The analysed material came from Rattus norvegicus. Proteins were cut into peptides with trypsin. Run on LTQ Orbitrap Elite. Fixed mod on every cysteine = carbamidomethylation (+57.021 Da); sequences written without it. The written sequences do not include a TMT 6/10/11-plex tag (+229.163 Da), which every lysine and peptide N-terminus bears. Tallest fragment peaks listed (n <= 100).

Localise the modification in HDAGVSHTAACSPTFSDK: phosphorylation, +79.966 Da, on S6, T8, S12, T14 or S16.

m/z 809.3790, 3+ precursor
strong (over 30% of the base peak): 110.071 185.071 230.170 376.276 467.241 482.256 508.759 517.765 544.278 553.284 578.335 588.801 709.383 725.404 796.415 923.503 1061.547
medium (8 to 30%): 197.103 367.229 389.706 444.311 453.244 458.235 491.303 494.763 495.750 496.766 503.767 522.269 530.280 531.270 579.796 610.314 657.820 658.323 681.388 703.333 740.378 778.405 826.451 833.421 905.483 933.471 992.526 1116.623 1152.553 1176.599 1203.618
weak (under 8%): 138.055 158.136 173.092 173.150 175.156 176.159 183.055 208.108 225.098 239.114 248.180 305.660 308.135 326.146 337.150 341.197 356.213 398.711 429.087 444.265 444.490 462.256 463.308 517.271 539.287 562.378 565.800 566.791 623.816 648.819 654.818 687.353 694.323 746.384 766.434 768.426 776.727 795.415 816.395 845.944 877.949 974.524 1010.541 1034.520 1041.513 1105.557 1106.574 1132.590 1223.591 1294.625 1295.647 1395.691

The modification is located at S12, i.e. HDAGVSHTAACS[Phospho]PTFSDK. The evidence from y6++ at 462.256, y5 at 826.451 and y6 at 923.503 fits S12 and not T14. ion(s): b8++ at 517.765, b10++ at 588.801 and b10 at 1176.599 | fits: S12 | does not fit: T8. ion(s): y3 at 578.335, y4 at 725.404 and y6 at 923.503 | fits: S12 | does not fit: S16.

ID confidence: 0.99
Ion assignments: imm. H (110.07) | tag ion (230.17) | y1 (376.28) | b8-H2O++ (508.76) | y6 (923.50) | b8++ (517.77) | b6 (796.42) | y3 (578.34) | b10++ (588.80) | b9-H2O++ (544.28) | b5 (709.38) | b7++ (467.24) | b2 (482.26) | y4 (725.40) | b6-H2O (778.41) | b7-H2O++ (458.24) | b4 (610.31) | y5 (826.45) | y2 (491.30) | y7-H3PO4 (992.53) | a5 (681.39) | b10-H2O++ (579.80) | y7-H3PO4++ (496.77) | a7 (905.48) | y8-H3PO4 (1152.55) | b7 (933.47) | b10 (1176.60) | b1 (367.23) | b12-H3PO4++ (703.33) | int. SH-CO (197.10) | b6-H2O++ (389.71) | b6++ (398.71) | int. HT (239.11) | y9-H3PO4 (1223.59) | b9 (1105.56) | int. SH (225.10) | int. TA (173.09) | int. SHT (326.15) | y10-H3PO4 (1294.63) | p-H3PO4+++ (776.73) | int. SHT-H2O (308.14) | b8 (1034.52) | y6++ (462.26) | b4++ (305.66)